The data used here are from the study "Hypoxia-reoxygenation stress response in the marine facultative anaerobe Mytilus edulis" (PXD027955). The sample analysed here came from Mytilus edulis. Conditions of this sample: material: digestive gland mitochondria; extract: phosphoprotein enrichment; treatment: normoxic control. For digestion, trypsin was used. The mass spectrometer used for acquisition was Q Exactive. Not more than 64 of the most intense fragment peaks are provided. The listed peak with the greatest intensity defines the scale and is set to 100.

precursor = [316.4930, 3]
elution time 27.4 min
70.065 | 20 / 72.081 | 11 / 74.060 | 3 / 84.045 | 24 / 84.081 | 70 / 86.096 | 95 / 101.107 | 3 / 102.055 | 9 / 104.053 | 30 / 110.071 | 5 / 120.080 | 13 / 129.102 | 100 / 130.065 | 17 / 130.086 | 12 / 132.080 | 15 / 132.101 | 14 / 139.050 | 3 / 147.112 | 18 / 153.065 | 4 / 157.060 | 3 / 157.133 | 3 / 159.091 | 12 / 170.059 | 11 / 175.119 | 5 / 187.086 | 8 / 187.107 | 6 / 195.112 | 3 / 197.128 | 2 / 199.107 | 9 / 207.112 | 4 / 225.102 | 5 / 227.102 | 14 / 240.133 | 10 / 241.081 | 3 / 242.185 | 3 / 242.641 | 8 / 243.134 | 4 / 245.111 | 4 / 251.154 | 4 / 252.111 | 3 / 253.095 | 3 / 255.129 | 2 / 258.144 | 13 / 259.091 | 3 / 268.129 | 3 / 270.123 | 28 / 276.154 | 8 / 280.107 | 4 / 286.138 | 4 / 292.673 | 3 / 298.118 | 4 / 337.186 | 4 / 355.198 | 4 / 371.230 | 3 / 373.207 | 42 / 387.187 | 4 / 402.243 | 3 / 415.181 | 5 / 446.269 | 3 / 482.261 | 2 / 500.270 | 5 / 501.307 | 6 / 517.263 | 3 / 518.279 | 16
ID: EWMKPEK (0.95)
Chemical formula: C43H66N10O12S; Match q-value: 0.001; Observed mass: 946.457 Da; Order taken from the database: E1-M3
What each peak is:
70.065 | 20 = immonium P / 72.081 | 11 = ? / 74.060 | 3 = y1(2+) / 84.045 | 24 = immonium E-18 / 84.081 | 70 = immonium K-17 / 86.096 | 95 = ? / 101.107 | 3 = immonium K / 102.055 | 9 = a1 / 104.053 | 30 = immonium M / 110.071 | 5 = ? / 120.080 | 13 = ? / 129.102 | 100 = y1-18 / 130.065 | 17 = ? / 130.086 | 12 = y1-17 / 132.080 | 15 = ? / 132.101 | 14 = ? / 139.050 | 3 = ? / 147.112 | 18 = y1 / 153.065 | 4 = ? / 157.060 | 3 = ? / 157.133 | 3 = ? / 159.091 | 12 = immonium W / 170.059 | 11 = ? / 175.119 | 5 = ? / 187.086 | 8 = ? / 187.107 | 6 = y3(2+) / 195.112 | 3 = ? / 197.128 | 2 = ? / 199.107 | 9 = ? / 207.112 | 4 = ? / 225.102 | 5 = ? / 227.102 | 14 = ? / 240.133 | 10 = ? / 241.081 | 3 = ? / 242.185 | 3 = ? / 242.641 | 8 = y4-17(2+) / 243.134 | 4 = ? / 245.111 | 4 = ? / 251.154 | 4 = y4(2+) / 252.111 | 3 = ? / 253.095 | 3 = ? / 255.129 | 2 = ? / 258.144 | 13 = y2-18 / 259.091 | 3 = ? / 268.129 | 3 = ? / 270.123 | 28 = ? / 276.154 | 8 = y2 / 280.107 | 4 = ? / 286.138 | 4 = ? / 292.673 | 3 = ? / 298.118 | 4 = b2-18 / 337.186 | 4 = ? / 355.198 | 4 = y3-18 / 371.230 | 3 = ? / 373.207 | 42 = y3 / 387.187 | 4 = ? / 402.243 | 3 = ? / 415.181 | 5 = ? / 446.269 | 3 = ? / 482.261 | 2 = ? / 500.270 | 5 = ? / 501.307 | 6 = ? / 517.263 | 3 = ? / 518.279 | 16 = ?